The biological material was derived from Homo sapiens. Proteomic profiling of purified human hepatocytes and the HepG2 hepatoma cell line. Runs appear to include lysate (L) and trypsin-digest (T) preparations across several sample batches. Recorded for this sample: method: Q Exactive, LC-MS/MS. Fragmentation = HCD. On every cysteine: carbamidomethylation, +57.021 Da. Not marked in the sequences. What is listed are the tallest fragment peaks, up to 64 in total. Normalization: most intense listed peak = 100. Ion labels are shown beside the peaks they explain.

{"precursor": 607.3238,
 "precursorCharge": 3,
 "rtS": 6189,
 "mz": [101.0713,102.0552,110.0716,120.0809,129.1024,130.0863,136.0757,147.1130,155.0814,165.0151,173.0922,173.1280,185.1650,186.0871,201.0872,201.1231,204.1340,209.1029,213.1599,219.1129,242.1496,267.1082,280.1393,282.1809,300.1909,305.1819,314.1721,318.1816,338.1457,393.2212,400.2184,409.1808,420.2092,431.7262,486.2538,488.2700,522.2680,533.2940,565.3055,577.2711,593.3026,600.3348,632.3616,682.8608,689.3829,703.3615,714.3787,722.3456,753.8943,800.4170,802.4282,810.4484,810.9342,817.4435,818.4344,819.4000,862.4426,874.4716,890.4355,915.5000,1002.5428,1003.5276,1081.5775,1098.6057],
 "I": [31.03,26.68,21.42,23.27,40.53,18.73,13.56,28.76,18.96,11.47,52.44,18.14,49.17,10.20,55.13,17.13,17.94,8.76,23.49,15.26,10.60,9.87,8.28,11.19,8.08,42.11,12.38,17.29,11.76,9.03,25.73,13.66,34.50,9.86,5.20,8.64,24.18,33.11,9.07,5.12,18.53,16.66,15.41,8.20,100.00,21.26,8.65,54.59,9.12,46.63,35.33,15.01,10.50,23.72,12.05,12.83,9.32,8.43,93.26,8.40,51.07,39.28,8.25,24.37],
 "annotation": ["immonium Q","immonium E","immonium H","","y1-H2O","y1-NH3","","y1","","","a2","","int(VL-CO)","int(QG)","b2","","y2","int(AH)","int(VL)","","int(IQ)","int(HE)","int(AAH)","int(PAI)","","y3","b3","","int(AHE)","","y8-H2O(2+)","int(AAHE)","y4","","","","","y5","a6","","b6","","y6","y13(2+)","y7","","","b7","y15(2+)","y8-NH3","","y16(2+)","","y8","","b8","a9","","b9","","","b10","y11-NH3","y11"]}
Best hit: AELAAHEPAIQGVLDTGK
Confidence in the match: confident
Not ruled out: none
Molecular formula: C79H130N22O27 | Monoisotopic mass: 1818.9476 Da | Mass error: +1.1 ppm | Intensity explained: 74% | Protein: Spectrin alpha chain, non-erythrocytic 1 (SPTAN1, Q13813) | Protein positions: 1811-1828 | Protein's organism: Homo sapiens | Observed mass: 1818.950 Da | Stretches of unproven order: A1-E2